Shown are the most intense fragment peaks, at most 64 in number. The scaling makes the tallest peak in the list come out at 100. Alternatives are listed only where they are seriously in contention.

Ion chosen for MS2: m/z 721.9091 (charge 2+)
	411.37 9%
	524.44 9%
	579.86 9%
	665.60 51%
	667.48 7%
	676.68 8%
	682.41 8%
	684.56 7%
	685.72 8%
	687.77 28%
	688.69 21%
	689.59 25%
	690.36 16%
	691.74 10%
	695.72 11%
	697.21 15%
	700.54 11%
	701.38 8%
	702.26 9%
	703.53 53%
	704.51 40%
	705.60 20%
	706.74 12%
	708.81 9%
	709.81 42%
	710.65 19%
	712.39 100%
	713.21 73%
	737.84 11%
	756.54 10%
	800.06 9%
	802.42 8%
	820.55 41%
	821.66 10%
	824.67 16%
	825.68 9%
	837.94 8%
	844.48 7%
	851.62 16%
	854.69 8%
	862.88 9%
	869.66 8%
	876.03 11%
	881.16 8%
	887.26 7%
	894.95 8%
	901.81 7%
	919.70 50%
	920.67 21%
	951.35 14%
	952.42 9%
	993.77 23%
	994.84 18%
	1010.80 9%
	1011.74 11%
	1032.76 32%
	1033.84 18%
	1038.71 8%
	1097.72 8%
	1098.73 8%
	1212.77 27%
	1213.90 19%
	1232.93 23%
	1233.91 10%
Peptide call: LPSILVDETSIQK
Estimated probability: 0.99
Modified residues: none | Bonds covered: 6 of 12 | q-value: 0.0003 | Species: Selaginella moellendorffii | Measured neutral mass: 1441.804 Da | Order not shown by the fragments: S3-I4, E8-K13
Matched peaks:
m/z 411.37: b4
m/z 524.44: b5
m/z 665.60: y12 2+
m/z 705.60: y6
m/z 706.74: y6 iso1
m/z 820.55: y7
m/z 821.66: y7 iso1
m/z 901.81: y8-H2O
m/z 919.70: y8
m/z 920.67: y8 iso1
m/z 1032.76: y9
m/z 1033.84: y9 iso1
m/z 1232.93: y11
m/z 1233.91: y11 iso1

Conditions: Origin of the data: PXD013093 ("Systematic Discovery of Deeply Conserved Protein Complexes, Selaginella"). Species of origin: Selaginella moellendorffii. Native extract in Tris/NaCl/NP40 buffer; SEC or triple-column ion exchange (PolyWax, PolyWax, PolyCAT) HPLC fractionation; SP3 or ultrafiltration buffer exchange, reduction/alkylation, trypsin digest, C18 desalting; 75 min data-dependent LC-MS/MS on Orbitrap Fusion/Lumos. Digestion of the proteins employed trypsin. Run on Orbitrap Fusion Lumos. Low-resolution MS/MS; allow 0.5 m/z on fragment masses.